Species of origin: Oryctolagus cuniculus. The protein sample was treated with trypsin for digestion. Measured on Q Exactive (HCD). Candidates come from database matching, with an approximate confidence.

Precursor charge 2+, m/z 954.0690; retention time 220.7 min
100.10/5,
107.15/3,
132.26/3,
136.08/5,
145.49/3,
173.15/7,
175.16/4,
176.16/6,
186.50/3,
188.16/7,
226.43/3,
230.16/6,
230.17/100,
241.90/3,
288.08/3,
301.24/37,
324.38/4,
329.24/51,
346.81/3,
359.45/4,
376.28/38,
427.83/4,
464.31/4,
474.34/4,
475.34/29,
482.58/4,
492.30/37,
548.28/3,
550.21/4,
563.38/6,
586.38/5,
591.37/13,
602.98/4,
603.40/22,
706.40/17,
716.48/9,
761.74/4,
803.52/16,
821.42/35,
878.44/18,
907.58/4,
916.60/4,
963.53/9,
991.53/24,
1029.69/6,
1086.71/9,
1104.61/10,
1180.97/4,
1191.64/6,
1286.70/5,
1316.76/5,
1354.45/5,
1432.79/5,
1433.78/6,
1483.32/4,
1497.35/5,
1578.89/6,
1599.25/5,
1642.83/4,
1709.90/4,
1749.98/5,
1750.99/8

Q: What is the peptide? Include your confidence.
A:
  (tmt)-VYVDDGLISLQVK(tmt) (prob. 0.99)

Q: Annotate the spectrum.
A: 136.08: Y immonium; 230.17: tag ion; 288.08: internal DDG; 301.24: a1; 329.24: b1; 376.28: y1; 464.31: a2; 475.34: y2; 492.30: b2; 563.38: a3; 586.38: y3-NH3; 591.37: b3; 603.40: y3; 706.40: b4; 716.48: y4; 803.52: y5; 821.42: b5; 878.44: b6; 916.60: y6; 963.53: a7; 991.53: b7; 1029.69: y7; 1086.71: y8; 1104.61: b8; 1191.64: b9; 1286.70: b10-H2O; 1316.76: y10; 1432.79: b11; 1578.89: y12

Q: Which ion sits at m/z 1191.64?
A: m/z: 1191.64 | Ion: b9 | Description: the first 9 residues (VYVDDGLIS), charge 1+

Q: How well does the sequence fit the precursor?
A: m/z (calc) = 954.0663; error = +2.8 ppm.

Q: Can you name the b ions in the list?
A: b1, b2, b3, b4, b5, b6, b7, b8, b9 and b11.